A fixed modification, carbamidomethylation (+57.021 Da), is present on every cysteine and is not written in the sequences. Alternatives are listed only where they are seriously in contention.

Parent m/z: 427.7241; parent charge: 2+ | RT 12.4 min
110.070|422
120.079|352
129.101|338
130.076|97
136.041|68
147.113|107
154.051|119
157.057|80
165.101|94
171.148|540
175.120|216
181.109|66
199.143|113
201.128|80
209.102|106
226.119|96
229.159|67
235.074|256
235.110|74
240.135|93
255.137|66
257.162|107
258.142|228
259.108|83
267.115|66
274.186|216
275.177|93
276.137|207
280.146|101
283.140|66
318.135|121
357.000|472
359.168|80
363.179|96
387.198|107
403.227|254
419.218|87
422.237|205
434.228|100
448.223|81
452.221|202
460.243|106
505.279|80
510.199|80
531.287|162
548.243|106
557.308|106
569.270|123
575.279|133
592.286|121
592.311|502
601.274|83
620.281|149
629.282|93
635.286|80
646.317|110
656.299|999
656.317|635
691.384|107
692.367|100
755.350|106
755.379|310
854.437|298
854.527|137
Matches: {"VVSM[+15.9949]FQK": "99%"}
Elemental formula: C38H63N9O11S; Precursor mass error: -3.7 ppm; Neutral mass: 853.434 Da
Peak annotations:
y(1) 147.113
y(2) 275.177
y(3) 422.237
y(4) 569.270
y(5) 656.299
y(6) 755.379
b(2) 199.143
y(1)-H2O 129.101
y(2)-NH3 258.142
a(2) 171.148
parent-NH3^2 419.218
parent 854.437
internal-SM[+15.9949]FQ 510.199
immonium F 120.079

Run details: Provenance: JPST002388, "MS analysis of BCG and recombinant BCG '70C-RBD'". The study checks expression of a recombinant fusion protein (MPB70 C-terminal region with the SARS-CoV-2 spike receptor-binding domain) in Mycobacterium bovis BCG. Culture filtrate and cell lysate of parental BCG and recombinant BCG 70C-RBD were separated by SDS-PAGE, and bands near 40 and 60 kDa were analysed by LC-MS/MS. Sample details: organism: Mycobacterium bovis BCG; medium: Sauton medium; extract: SDS-PAGE gel band, in-gel trypsin digest. Proteins were digested with trypsin. The measurements were made on TripleTOF 5600.